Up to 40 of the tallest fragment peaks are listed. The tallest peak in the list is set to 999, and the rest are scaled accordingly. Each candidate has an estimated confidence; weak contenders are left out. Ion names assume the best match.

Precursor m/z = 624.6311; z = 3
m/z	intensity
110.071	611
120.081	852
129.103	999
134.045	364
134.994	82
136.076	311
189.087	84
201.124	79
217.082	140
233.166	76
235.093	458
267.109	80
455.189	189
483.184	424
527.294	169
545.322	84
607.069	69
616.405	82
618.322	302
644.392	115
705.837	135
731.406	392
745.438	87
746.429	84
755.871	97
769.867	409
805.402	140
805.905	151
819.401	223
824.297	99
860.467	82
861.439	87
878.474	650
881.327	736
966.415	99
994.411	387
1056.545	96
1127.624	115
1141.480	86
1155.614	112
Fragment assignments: [(110.071, "immonium H"), (120.081, "immonium F"), (134.045, "y1+"), (189.087, "a2+"), (201.124, "internal-VT"), (217.082, "b2+"), (235.093, "y2+"), (267.109, "internal-EH"), (455.189, "a4+"), (483.184, "b4+"), (545.322, "internal-FIRQ"), (618.322, "y5+"), (705.837, "b12++"), (731.406, "y6+"), (769.867, "b13++"), (819.401, "b14++"), (860.467, "y7-H2O+"), (878.474, "y7+"), (881.327, "b8+"), (966.415, "a9+"), (994.411, "b9+"), (1141.480, "b10+")]
Ranking:
#1 DTEHPEDGIFIRQVTD: 0.99
Calculated mass: 1870.8697 Da
Precursor mass error: +0.9 ppm
Cleavages seen: 10 of 15
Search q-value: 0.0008
Species: Homo sapiens
Neutral mass: 1870.871 Da

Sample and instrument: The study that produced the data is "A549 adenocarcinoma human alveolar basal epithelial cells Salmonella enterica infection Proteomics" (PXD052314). The study covers Escherichia coli and Homo sapiens. Experimental condition: strain: A549; material: cells. Was there a digestion step? No, the peptides were measured without protease treatment. MS2 spectra: HCD, acquired on Orbitrap Exploris 480.